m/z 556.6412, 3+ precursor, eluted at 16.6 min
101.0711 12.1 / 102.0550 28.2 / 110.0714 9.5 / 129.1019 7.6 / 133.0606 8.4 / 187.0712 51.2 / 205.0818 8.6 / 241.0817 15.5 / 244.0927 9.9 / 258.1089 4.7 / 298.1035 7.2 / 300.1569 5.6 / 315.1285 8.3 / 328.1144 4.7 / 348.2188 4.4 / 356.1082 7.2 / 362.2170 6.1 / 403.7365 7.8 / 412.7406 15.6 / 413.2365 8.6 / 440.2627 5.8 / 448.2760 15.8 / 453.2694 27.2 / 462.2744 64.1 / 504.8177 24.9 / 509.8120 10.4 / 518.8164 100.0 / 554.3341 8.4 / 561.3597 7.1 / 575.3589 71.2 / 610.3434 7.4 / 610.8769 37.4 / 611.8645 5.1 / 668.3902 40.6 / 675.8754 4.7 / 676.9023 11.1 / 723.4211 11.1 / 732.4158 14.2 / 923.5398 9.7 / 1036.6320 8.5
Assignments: 205.0818 y2 +EG, 610.3434 b5, 723.4211 b6 +I, 362.2170 b6++, 412.7406 b7++ +T, 923.5398 b8 +V, 462.2744 b8++, 1036.6320 b9 +I, 518.8164 b9++, 575.3589 b10++ +L, 610.8769 b11++ +A, 668.3902 b12++ +D, 732.4158 b13++ +Q, 187.0712 y2-H2O, 315.1285 y3-H2O, 403.7365 b7-H2O++, 453.2694 b8-H2O++, 509.8120 b9-H2O++, 244.0927 DQ internal, 258.1089 QE internal, 300.1569 LAD internal, 413.2365 ILAD internal, 101.0711 imm Q, 102.0550 imm E, 110.0714 imm H
What it could be:
1) KRTSHITVILADQEG 0.99
PTMs: none
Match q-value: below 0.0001
Protein match: Large ribosomal subunit protein uL22 (rplV, B2UMT4)
Residues: 98-112
Residues the ladder does not order: K1-H5, E14-G15

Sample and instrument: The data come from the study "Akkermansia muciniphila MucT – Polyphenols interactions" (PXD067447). This sample is of Akkermansia muciniphila ATCC BAA-835 origin. For digestion, trypsin was used. Run on Orbitrap Exploris 480, fragmented with HCD.